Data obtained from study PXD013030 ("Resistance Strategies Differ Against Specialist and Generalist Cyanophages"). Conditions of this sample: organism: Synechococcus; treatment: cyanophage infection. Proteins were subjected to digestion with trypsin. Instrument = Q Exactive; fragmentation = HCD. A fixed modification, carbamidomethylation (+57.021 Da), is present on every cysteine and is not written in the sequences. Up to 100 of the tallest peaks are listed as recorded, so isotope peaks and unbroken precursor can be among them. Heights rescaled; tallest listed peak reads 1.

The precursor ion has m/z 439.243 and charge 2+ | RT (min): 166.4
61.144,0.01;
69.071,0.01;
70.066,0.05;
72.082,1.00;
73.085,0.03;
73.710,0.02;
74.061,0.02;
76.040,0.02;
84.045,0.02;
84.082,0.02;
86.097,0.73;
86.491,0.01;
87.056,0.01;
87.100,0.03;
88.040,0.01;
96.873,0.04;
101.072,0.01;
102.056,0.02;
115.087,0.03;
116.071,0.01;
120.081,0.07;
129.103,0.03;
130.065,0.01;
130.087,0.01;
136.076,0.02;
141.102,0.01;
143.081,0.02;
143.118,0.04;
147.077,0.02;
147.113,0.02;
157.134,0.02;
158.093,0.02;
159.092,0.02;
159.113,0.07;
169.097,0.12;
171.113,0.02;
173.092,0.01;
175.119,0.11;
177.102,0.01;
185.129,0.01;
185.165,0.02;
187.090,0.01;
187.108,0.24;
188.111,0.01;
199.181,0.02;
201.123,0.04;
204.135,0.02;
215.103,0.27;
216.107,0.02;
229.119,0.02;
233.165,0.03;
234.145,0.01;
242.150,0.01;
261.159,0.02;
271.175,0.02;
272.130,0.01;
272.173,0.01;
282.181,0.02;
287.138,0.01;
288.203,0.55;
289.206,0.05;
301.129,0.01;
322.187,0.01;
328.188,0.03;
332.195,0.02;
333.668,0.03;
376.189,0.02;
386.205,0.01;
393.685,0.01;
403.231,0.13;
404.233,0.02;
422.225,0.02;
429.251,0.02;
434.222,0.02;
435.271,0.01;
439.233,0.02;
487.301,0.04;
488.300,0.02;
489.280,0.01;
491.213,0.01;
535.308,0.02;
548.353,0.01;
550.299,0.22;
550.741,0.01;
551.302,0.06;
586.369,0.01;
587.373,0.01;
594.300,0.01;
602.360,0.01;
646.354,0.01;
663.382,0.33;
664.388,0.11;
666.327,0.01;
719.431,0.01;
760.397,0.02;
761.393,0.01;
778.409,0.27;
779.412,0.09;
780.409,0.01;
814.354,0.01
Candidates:
1. VDLFDLR - very strong, 99%
Formula: C40H64N10O12
Explained intensity: 79%
Bond coverage: 6 of 6
Observed mass: 876.471 Da
Annotation:
- 72.082: imm V
- 73.085: imm V M+1
- 86.097: imm L/I
- 87.100: imm L/I M+1
- 88.040: imm D
- 120.081: imm F
- 158.093: y1-NH3+
- 175.119: y1+
- 187.108: a2+
- 188.111: a2+ M+1
- 201.123: internal DL-CO
- 215.103: b2+
- 216.107: b2+ M+1
- 229.119: internal DL
- 233.165: internal LF-CO
- 261.159: internal LF
- 271.175: y2-NH3+
- 288.203: y2+
- 289.206: y2+ M+1
- 328.188: b3+
- 332.195: y5++
- 376.189: internal DLF
- 386.205: y3-NH3+
- 403.231: y3+
- 404.233: y3+ M+1
- 491.213: internal DLFD
- 550.299: y4+
- 551.302: y4+ M+1
- 646.354: y5-NH3+
- 663.382: y5+
- 664.388: y5+ M+1
- 760.397: y6-H2O+
- 778.409: y6+
- 779.412: y6+ M+1
- 780.409: y6+ M+2